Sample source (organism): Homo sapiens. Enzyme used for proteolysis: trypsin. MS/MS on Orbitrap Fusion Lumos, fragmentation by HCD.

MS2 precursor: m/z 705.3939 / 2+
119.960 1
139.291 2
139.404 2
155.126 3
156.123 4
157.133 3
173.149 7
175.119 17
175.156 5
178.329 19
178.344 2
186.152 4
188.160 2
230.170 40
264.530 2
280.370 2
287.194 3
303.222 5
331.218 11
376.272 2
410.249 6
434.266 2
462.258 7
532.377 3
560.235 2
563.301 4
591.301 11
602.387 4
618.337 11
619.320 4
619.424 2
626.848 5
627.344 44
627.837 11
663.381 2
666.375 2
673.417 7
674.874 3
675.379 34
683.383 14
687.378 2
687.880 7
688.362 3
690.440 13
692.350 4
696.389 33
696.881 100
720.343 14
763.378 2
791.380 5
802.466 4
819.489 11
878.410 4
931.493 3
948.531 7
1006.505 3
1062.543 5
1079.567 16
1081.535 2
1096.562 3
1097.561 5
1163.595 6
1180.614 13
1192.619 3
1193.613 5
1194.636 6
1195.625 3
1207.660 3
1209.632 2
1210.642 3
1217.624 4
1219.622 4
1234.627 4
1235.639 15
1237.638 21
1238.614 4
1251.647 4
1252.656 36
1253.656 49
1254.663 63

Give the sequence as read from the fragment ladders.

The precursor sits at m/z 705.3939 with charge 2+, so the neutral mass is 1408.773 Da.

y-ion series, C-terminus onward, starting at 19.018 (water plus a proton):
y1 175.119: +156.101 = R
y2 532.377: +357.258 = K(+229.16)
y4 690.440: +158.063 = a gap that fits A + S, or G + T (order open)
y5 819.489: +129.049 = E
y6 948.531: +129.042 = E
y7 1079.567: +131.036 = M
From the end of the y ladder to the whole peptide (MH+): 330.21 = T with the terminal +229.16

b ions: N-terminus first, starting mass one proton (1.007):
b1 331.218: +330.211 = T with the terminal +229.16
b2 462.258: +131.040 = M
b3 591.301: +129.043 = E
b4 720.343: +129.042 = E
b5 791.380: +71.037 = A
b6 878.410: +87.030 = S
Remaining mass between the last b ion and MH+ - H2O: 513.36 = a gap that fits K(+229.16) + R (order open)

The match is the peptide (+229.16)-TMEEASK(+229.16)R. Its calculated mass is 1408.775 Da.

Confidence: 99%
Fragment annotation:
  175.119 y1
  230.170 tag ion
  303.222 a1
  331.218 b1
  410.249 y5^2
  434.266 a2
  462.258 b2
  532.377 y2
  563.301 a3
  591.301 b3
  602.387 y3-NH3
  618.337 b7^2
  673.417 y4-NH3
  690.440 y4
  692.350 a4
  696.389 p-H2O^2
  696.881 p-NH3^2
  720.343 b4
  791.380 b5
  802.466 y5-NH3
  819.489 y5
  878.410 b6
  948.531 y6
  1062.543 y7-NH3
  1079.567 y7